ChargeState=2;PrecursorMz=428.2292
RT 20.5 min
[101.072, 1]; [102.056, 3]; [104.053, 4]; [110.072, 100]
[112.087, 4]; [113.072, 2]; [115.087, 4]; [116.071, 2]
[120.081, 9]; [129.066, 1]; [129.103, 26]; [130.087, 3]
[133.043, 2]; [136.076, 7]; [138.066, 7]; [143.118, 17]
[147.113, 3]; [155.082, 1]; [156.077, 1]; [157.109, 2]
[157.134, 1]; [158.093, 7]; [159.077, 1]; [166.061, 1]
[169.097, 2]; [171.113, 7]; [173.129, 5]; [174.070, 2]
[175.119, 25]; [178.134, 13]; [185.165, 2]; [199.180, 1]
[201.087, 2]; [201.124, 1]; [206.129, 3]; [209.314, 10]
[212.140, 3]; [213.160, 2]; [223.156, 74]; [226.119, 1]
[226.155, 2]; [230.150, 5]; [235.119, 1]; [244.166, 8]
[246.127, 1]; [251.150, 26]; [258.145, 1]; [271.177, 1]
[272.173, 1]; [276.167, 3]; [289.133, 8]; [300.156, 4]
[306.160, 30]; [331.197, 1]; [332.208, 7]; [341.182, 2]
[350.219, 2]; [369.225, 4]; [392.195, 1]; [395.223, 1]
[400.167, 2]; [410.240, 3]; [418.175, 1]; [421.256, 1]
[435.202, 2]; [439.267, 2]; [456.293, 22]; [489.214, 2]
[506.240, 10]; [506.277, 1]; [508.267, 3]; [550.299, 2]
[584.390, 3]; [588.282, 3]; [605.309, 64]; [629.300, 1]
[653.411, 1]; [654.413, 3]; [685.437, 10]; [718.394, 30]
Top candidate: HIVAEMR
How sure: 99%
Modified residues: none
Intensity explained: 69%
Bonds covered: 6 of 6
Measured neutral mass: 854.444 Da
Explained peaks: {"102.056": "imm. E", "104.053": "imm. M", "110.072": "imm. H", "112.087": "imm. R-NH3", "143.118": "internal VA-CO", "157.109": "y1-H2O", "158.093": "y1-NH3", "171.113": "internal VA", "175.119": "y1", "185.165": "internal IV-CO", "201.087": "internal AE", "213.160": "internal IV", "223.156": "a2", "251.150": "b2", "289.133": "y2-NH3", "300.156": "internal VAE", "306.160": "y2", "332.208": "b3-H2O", "350.219": "b3", "418.175": "y3-NH3", "421.256": "b4", "435.202": "y3", "489.214": "y4-NH3", "506.240": "y4", "550.299": "b5", "588.282": "y5-NH3", "605.309": "y5", "718.394": "y6"}

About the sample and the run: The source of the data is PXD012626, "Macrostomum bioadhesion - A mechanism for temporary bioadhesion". Species sampled: Macrostomum lignano. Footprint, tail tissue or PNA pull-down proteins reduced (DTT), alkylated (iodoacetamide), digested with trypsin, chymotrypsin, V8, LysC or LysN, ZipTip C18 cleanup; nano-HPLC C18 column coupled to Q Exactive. The sample: strain: DV1; material: tail tissue; extract: deglycosylated. Protein cleavage by trypsin. Mass spectrometer: Q Exactive. Fragmentation method: HCD.